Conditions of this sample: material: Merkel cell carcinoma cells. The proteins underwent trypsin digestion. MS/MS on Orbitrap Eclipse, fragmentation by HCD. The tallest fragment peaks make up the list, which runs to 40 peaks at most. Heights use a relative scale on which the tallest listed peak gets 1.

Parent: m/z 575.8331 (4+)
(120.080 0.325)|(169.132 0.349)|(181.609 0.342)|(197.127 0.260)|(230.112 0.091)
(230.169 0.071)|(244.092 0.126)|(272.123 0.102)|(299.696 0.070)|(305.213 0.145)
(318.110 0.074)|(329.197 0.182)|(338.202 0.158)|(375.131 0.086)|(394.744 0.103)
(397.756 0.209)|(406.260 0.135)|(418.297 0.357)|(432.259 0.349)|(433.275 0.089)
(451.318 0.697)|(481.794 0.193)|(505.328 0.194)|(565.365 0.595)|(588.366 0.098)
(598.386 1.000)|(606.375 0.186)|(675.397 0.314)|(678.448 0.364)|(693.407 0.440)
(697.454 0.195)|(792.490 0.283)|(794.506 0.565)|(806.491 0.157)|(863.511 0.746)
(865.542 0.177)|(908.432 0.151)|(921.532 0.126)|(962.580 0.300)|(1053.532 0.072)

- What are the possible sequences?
  [+304.2071]-TVTSLGVMADGVAPVFK[+304.2071], 99%

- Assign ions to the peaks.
  120.080 -> immonium F, 169.132 -> int(PV-CO), 197.127 -> int(PV), 244.092 -> int(ADG), 272.123 -> int(DGV), 299.696 -> y2²⁺, 305.213 -> whole tag, 318.110 -> int(MAD), 375.131 -> int(MADG), 397.756 -> y4²⁺, 406.260 -> b1, 433.275 -> y5²⁺, 451.318 -> y1, 505.328 -> b2, 588.366 -> b3-H2O, 598.386 -> y2, 606.375 -> b3, 675.397 -> b4-H2O, 693.407 -> b4, 697.454 -> y3, 794.506 -> y4, 806.491 -> b5, 863.511 -> b6, 865.542 -> y5, 962.580 -> b7